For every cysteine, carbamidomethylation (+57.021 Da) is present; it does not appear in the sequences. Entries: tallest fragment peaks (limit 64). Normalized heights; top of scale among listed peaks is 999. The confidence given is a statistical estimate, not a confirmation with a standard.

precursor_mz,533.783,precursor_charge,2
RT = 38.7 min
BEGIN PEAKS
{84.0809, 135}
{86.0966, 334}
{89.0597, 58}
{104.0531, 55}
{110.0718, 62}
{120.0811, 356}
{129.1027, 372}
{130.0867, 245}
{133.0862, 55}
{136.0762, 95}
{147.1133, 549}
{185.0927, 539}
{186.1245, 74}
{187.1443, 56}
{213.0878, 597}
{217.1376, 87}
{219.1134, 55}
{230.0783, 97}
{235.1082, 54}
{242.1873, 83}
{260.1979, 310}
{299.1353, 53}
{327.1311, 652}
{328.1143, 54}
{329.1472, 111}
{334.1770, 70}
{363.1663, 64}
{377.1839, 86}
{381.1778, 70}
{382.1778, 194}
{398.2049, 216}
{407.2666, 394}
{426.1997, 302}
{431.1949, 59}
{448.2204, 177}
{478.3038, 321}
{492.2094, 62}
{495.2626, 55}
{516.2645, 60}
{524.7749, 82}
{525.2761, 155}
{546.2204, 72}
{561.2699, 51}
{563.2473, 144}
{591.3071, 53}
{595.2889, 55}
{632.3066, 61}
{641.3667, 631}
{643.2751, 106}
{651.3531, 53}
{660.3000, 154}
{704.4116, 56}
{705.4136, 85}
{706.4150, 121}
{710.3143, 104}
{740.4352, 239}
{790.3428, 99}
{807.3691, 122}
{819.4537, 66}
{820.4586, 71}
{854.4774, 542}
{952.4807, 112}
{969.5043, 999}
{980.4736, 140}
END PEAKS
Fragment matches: y1 +K = 147.1133, y2 +L = 260.1979, y3 +F = 407.2666, y4 +A = 478.3038, y5 +Y = 641.3667, y6 +V = 740.4352, y7 +N = 854.4774, y8 +D = 969.5043, b2 +PD = 213.0878, b3 +N = 327.1311, b4 +V = 426.1997, b6 +YA = 660.3000, b7 +F = 807.3691, y1-H2O = 129.1027, y1-NH3 = 130.0867, y2-H2O = 242.1873, y8-NH3 = 952.4807, b6-NH3 = 643.2751, b7-NH3 = 790.3428, a2 = 185.0927, a3 = 299.1353, a4 = 398.2049, a6 = 632.3066, precursor-H2O++ = 524.7749, AF internal = 219.1134, DN internal = 230.0783, YA internal = 235.1082, DNV internal = 329.1472, VYA internal = 334.1770, NVY internal = 377.1839, YAF internal = 382.1778, NVYA internal = 448.2204, DNVY internal = 492.2094, YAFL internal = 495.2626, imm(K-NH3) = 84.0809, imm(L/I) = 86.0966, imm(F) = 120.0811, imm(Y) = 136.0762
Top candidate: PDNVYAFLK
Certainty: 99%
Alternative assignments: none close
Mods: none
Share of listed intensity explained: 83%
Measured neutral mass: 1065.551 Da
Order taken from the database: none

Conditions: Sample organism: Prevotella intermedia ATCC 25611 = DSM 20706. Protease: trypsin. The mass spectrometer used for acquisition was Orbitrap Fusion Lumos.